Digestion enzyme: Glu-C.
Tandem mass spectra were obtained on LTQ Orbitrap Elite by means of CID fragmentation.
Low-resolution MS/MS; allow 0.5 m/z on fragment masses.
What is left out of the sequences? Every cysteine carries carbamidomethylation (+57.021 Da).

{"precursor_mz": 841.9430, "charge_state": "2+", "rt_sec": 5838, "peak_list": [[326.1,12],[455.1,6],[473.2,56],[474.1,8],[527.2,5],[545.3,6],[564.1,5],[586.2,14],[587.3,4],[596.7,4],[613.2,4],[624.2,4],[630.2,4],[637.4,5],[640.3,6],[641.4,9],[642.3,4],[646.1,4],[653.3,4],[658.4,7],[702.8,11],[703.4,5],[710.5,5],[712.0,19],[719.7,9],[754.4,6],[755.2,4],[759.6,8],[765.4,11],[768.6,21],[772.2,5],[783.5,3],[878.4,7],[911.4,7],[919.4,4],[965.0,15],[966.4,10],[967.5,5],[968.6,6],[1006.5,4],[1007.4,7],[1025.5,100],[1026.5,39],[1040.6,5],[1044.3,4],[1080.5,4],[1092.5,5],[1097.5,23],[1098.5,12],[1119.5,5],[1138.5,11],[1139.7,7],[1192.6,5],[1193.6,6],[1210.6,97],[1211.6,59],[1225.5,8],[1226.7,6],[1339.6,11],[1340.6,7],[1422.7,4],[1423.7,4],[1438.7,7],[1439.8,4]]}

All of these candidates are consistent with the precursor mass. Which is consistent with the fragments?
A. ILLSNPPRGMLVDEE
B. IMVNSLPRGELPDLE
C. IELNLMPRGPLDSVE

B, sequence IMVNSLPRGELPDLE.

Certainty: 0.99
Annotation:
473.2,y4
586.2,y5
1025.5,y9
1138.5,y10
1225.5,y11
613.2,y11^2+
1339.6,y12
1438.7,y13
719.7,y13^2+
545.3,b5
658.4,b6
968.6,b9
1097.5,b10
1210.6,b11
1422.7,b13
712.0,b13^2+
768.6,b14^2+
455.1,y4-H2O
1007.4,y9-H2O
326.1,b3-H2O
527.2,b5-H2O
640.3,b6-H2O
641.4,b6-NH3
1080.5,b10-NH3
1192.6,b11-H2O
1193.6,b11-NH3
702.8,b13-H2O^2+
630.2,a6
474.1,y4 isotope
587.3,y5 isotope
642.3,b6-NH3 isotope
1026.5,y9 isotope
1098.5,b10 isotope
1139.7,y10 isotope
1211.6,b11 isotope
1226.7,y11 isotope
1340.6,y12 isotope
1423.7,b13 isotope
1439.8,y13 isotope